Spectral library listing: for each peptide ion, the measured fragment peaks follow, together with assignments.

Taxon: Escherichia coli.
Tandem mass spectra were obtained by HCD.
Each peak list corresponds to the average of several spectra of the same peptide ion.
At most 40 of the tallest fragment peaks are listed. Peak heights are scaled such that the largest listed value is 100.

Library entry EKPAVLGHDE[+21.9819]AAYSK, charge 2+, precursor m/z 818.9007
* 110.071[6] Imm-H
* 129.102[100] y1-H2O
* 130.087[11] y1-NH3
* 136.076[22] Imm-Y
* 141.102[14] int(PA-CO)
* 147.113[21] y1
* 169.097[49] int(PA)
* 175.119[6]
* 216.134[8] y2-H2O
* 222.124[6]
* 234.145[34] y2
* 240.135[31] b2-H2O
* 254.150[6]
* 258.145[7] b2
* 268.166[31] int(PAV)
* 397.209[11] y3
* 456.712[5]
* 492.231[5]
* 561.266[5]
* 606.286[6] y11²⁺
* 641.805[5] y12²⁺
* 690.326[27]
* 712.335[10]
* 805.336[5] y7
* 871.323[8]
* 912.415[5]
* 942.391[7] y8
* 955.463[6]
* 969.475[6]
* 983.453[11]
* 984.414[10]
* 999.414[34] y9
* 1112.499[33] y10
* 1118.524[8]
* 1146.522[5]
* 1211.567[15] y11
* 1251.565[13]
* 1282.605[14] y12
* 1375.663[6]
* 1379.657[41] y13
Match probability: 99%